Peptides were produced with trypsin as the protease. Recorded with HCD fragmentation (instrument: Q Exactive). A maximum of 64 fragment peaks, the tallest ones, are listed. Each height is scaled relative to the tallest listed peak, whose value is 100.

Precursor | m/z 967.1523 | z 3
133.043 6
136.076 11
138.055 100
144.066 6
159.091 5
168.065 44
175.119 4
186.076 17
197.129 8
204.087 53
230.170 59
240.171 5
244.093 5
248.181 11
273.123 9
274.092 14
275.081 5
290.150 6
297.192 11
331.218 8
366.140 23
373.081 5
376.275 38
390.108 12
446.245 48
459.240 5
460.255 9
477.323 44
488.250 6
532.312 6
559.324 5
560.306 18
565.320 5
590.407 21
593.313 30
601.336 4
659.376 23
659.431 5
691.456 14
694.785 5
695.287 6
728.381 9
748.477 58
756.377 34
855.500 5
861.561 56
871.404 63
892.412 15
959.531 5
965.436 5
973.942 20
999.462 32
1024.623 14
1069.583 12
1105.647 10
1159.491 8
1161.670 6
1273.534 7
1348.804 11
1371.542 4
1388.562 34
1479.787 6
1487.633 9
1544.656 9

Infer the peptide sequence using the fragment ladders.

The precursor ion at m/z 967.1523 carries charge 3+, so its neutral mass is 2898.435 Da.

y ions: C-terminus first, starting mass water plus a proton (19.018):
y1 376.275: +357.257 = K(+229.16)
y2 477.323: +101.048 = T
y3 590.407: +113.084 = L/I
y4 691.456: +101.049 = T
y5 748.477: +57.021 = G
y6 861.561: +113.084 = L/I
y7 1024.623: +163.062 = Y
Intact peptide (MH+) less the final y ion: 1874.82 = a gap, left open

With a proton (1.007) as the starting point, the b ladder from the N-terminus reads:
b1 331.218: +330.211 = T with the terminal +229.16
b2 446.245: +115.027 = D
b3 593.313: +147.068 = F
b4 756.377: +163.064 = Y
b5 871.404: +115.027 = D
b6 999.462: +128.058 = Q
b7 1159.491: +160.029 = C(+57.02)
b8 1273.534: +114.043 = N
b9 1388.562: +115.028 = D
b10 1487.633: +99.071 = V
b11 1544.656: +57.023 = G

Joining the ladders at b 1544.656 and y 1024.623: 331.17 = a gap, left open

The steps fix [TMT6plex]-TDFYDQC[Carbamidomethyl]NDVG[331.17 Da]YLGTLTK[TMT6plex], where a mass stands for residues that they leave open. L = Leu or Ile.

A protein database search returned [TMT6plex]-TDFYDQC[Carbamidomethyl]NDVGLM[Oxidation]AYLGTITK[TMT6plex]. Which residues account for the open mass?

LM[Oxidation]A weighs 331.157, for the gap of 331.17.
Its calculated mass is 2898.419 Da, and the precursor gives 2898.435.

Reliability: 90%
What each peak is: 133.043 is imm. C(cam), 136.076 is imm. Y, 230.170 is whole tag, 244.093 is internal DQ, 275.081 is internal C[Carbamidomethyl]N, 331.218 is b1, 376.275 is y1, 390.108 is internal C[Carbamidomethyl]ND, 446.245 is b2, 477.323 is y2, 565.320 is a3, 590.407 is y3, 593.313 is b3, 691.456 is y4, 728.381 is a4, 748.477 is y5, 756.377 is b4, 861.561 is y6, 871.404 is b5, 999.462 is b6, 1024.623 is y7, 1159.491 is b7, 1273.534 is b8, 1348.804 is y11-CH4SO, 1371.542 is b9-NH3, 1388.562 is b9, 1487.633 is b10, 1544.656 is b11